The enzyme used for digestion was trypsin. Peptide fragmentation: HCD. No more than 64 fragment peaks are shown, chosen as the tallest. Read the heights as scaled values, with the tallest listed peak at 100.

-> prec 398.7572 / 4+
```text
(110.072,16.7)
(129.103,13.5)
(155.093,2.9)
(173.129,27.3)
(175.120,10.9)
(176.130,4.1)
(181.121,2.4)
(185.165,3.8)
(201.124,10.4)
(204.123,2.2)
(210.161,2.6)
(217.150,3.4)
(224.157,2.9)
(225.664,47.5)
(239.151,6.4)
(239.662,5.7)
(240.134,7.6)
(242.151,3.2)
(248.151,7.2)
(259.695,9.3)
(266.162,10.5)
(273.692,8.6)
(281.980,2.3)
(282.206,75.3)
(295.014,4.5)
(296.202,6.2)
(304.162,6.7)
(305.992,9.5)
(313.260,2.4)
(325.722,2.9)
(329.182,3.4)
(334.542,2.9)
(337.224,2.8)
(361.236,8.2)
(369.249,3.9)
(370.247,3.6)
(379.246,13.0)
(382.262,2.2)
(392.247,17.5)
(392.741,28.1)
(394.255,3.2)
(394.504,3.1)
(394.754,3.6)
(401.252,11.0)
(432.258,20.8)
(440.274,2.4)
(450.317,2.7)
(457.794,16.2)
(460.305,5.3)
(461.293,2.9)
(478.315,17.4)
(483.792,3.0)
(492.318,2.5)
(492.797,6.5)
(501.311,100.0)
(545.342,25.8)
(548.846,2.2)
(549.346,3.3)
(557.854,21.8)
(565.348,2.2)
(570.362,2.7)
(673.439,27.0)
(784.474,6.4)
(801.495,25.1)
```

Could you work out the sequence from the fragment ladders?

From precursor m/z 398.7572 and charge 4+, the neutral mass comes to 1591.000 Da.

y-ion ladder, read starting at the C-terminus, from H2O plus a proton (19.018):
y1 175.120: +156.102 = R
y2 304.162: +129.042 = E
y3 432.258: +128.096 = K
y4 545.342: +113.084 = L/I
y5 673.439: +128.097 = K
y6 801.495: +128.056 = Q
Mass difference, last y ion to MH+: 790.51 = unidentified residues

b ladder, starting at 1.007 for a proton, read from the N-terminus:
b2 266.162: +265.155 = a gap (could be H + K, in either order)
b3 379.246: +113.084 = L/I
b4 478.315: +99.069 = V

b 478.315 plus y 801.495 differs from the neutral mass plus two protons by 313.20 = unidentified residues

From these steps alone: <gap 265.155>LV<gap 313.20>QKLKER. Leu and Ile weigh the same, so both are written L.

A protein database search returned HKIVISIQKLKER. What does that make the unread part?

Gap 265.155 -> HK (265.154)
Gap 313.20 -> ISI (313.200)
The peptide's calculated mass is 1590.993 Da.

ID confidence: 0.99
What each peak is:
m/z 175.120: y(1)
m/z 304.162: y(2)
m/z 432.258: y(3)
m/z 545.342: y(4)
m/z 673.439: y(5)
m/z 337.224: y(5)(2+)
m/z 801.495: y(6)
m/z 401.252: y(6)(2+)
m/z 457.794: y(7)(2+)
m/z 501.311: y(8)(2+)
m/z 334.542: y(8)(3+)
m/z 557.854: y(9)(2+)
m/z 266.162: b(2)
m/z 379.246: b(3)
m/z 478.315: b(4)
m/z 239.662: b(4)(2+)
m/z 296.202: b(5)(2+)
m/z 784.474: y(6)-17
m/z 392.247: y(6)-18(2+)
m/z 392.741: y(6)-17(2+)
m/z 492.797: y(8)-17(2+)
m/z 548.846: y(9)-18(2+)
m/z 248.151: b(2)-18
m/z 361.236: b(3)-18
m/z 181.121: b(3)-18(2+)
m/z 460.305: b(4)-18
m/z 461.293: b(4)-17
m/z 450.317: a(4)
m/z 394.255: p-18(4+)
m/z 394.504: p-17(4+)
m/z 173.129: int(IS-28)
m/z 201.124: int(IS)
m/z 242.151: int(IQ)
m/z 329.182: int(SIQ)
m/z 370.247: int(IQK)
m/z 110.072: immonium H
m/z 394.754: p-17(4+)+i